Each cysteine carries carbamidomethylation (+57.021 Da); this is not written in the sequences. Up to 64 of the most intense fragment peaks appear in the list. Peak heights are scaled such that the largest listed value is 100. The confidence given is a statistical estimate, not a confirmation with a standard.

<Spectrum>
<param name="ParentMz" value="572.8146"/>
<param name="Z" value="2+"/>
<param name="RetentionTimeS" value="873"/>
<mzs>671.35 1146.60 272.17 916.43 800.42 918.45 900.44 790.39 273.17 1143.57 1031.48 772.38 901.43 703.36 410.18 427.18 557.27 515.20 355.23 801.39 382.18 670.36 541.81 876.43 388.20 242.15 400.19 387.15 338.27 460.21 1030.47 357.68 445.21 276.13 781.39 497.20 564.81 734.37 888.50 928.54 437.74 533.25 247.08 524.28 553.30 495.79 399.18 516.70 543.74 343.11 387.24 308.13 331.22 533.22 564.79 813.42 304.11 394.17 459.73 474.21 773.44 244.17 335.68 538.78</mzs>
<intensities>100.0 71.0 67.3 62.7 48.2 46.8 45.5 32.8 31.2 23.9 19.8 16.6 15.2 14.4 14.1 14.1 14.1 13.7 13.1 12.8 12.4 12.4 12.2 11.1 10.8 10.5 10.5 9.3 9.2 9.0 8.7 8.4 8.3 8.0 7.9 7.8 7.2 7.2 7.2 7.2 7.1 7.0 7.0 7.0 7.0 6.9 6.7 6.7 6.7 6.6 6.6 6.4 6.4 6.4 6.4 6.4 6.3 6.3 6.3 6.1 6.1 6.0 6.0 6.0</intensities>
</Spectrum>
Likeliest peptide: LLQSESTKPAA (probable, 90%)
Modifications: none
Elemental formula: C49H85N13O18
Calculated monoisotopic mass: 1143.6136 Da
Precursor error: +1.0 ppm
Bonds covered: 3 of 10
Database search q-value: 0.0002
From protein: Ornithine cyclodeaminase (ocd, Q59175)
Location: 349-359
Organism: Brucella abortus
Order taken from the database: E5-A11
What each peak is: {"b3": 355.23, "y9^2": 459.73, "b5-18": 553.30, "y7": 703.36, "y8-18": 772.38, "y8": 790.39, "y9-18": 900.44, "y9-17": 901.43, "y9": 918.45}

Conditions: Organism of origin: Brucella abortus. The proteins were cleaved with trypsin. Instrument = timsTOF Pro.